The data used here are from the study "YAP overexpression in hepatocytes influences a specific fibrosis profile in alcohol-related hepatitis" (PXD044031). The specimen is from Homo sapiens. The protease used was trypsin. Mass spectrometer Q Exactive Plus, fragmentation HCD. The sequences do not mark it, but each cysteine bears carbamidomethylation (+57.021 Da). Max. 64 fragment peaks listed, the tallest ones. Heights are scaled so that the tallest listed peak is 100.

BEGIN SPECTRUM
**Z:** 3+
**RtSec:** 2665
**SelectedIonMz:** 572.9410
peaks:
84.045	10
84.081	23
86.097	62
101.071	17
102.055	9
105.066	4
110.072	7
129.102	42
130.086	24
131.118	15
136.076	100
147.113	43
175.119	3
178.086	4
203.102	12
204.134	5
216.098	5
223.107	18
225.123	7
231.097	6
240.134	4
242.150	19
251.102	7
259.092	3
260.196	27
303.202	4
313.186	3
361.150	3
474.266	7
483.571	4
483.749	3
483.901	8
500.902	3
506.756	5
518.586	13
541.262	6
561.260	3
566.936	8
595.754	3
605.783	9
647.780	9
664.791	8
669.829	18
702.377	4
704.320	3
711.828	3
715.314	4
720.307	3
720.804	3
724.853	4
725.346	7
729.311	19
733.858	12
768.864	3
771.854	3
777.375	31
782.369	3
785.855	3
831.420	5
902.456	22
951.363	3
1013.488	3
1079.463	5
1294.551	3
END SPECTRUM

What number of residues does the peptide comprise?
13 amino acid residues.

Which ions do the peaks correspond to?
136.076 is Y immonium, 86.097 is L/I immonium, 147.113 is y1, 129.102 is y1-H2O, 777.375 is y12++, 260.196 is y2, 130.086 is y1-NH3, 84.081 is K-NH3 immonium, 729.311 is b11++, 669.829 is y10++, 223.107 is a2, 101.071 is Q immonium, 518.586 is y12+++, 733.858 is y11++, 84.045 is E-H2O immonium, 605.783 is y9++, 102.055 is E immonium, 664.791 is b10++, 566.936 is precursor-H2O+++, 725.346 is y11-NH3++, 251.102 is b2, 541.262 is y8++, 231.097 is internal EE-CO, 216.098 is internal SQ, 724.853 is y11-H2O++, 720.804 is b11-NH3++, 768.864 is y12-NH3++, 483.749 is y7++, 361.150 is b3-H2O, 720.307 is b11-H2O++, 259.092 is internal EE, 785.855 is b12++

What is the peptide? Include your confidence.
YSQKEDRYEEEIK
Assignment confidence: almost certain, 99%